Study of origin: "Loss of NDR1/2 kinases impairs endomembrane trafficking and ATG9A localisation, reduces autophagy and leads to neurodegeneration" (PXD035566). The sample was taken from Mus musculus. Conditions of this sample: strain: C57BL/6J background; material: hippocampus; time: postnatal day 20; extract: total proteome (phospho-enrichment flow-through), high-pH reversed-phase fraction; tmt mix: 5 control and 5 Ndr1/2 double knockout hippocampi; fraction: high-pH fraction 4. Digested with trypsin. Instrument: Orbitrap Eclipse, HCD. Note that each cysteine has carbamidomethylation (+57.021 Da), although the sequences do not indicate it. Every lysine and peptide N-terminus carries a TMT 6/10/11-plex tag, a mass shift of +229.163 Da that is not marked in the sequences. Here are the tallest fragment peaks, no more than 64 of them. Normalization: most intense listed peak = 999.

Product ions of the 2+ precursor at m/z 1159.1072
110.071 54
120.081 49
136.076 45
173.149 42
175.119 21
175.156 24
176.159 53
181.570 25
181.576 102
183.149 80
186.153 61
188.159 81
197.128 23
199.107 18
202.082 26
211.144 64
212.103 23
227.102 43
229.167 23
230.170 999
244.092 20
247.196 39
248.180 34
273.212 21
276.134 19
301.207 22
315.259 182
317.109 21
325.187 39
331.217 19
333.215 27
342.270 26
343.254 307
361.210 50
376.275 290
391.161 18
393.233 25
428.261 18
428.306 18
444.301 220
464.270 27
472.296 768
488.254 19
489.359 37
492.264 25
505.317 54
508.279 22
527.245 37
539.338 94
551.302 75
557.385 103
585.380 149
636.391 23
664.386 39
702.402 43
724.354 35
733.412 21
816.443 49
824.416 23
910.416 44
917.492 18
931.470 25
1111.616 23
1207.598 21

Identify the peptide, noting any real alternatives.
- LEIPLNSDFQDNYYK (0.99)

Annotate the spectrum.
{"y1+": 376.275, "y2+": 539.338, "y3+": 702.402, "y4+": 816.443, "y5+": 931.470, "b1+": 343.254, "b2+": 472.296, "b3+": 585.380, "b8+": 1111.616, "a1+": 315.259, "a2+": 444.301, "a3+": 557.385, "internal-IP-CO": 183.149, "internal-NS": 202.082, "internal-IP": 211.144, "internal-QD": 244.092, "internal-FQ": 276.134, "internal-NSD": 317.109, "internal-PLN": 325.187, "internal-DFQ": 391.161, "internal-PLNSD": 527.245, "imm(F)": 120.081, "imm(Y)": 136.076, "cleaved tag": 230.170}